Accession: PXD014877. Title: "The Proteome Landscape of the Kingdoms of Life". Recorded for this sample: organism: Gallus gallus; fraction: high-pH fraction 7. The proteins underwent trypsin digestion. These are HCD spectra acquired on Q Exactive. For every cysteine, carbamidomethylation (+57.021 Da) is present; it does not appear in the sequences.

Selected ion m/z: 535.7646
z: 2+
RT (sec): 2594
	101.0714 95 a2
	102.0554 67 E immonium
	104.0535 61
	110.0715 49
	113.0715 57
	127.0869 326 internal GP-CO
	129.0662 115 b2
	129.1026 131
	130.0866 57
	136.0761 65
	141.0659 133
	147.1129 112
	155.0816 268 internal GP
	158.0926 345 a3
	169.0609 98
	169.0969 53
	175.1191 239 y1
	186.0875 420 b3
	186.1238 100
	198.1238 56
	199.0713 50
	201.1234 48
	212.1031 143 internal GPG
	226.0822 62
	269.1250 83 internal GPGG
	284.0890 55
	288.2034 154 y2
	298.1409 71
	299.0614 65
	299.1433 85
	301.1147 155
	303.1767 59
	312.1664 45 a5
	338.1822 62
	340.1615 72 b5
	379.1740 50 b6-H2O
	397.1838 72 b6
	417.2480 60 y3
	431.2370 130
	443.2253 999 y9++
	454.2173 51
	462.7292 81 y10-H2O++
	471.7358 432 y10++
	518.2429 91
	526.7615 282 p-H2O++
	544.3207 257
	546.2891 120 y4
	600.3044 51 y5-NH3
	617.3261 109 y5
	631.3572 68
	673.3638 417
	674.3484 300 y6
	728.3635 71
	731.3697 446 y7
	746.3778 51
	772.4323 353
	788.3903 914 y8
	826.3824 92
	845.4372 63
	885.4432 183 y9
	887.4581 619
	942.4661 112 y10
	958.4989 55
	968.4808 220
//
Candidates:
* GAGPGGGAEELR, 0.99
Mods: none; Theoretical neutral mass: 1069.5152 Da; Error: -0.5 ppm; Bonds covered: 10 of 11; Species: Gallus gallus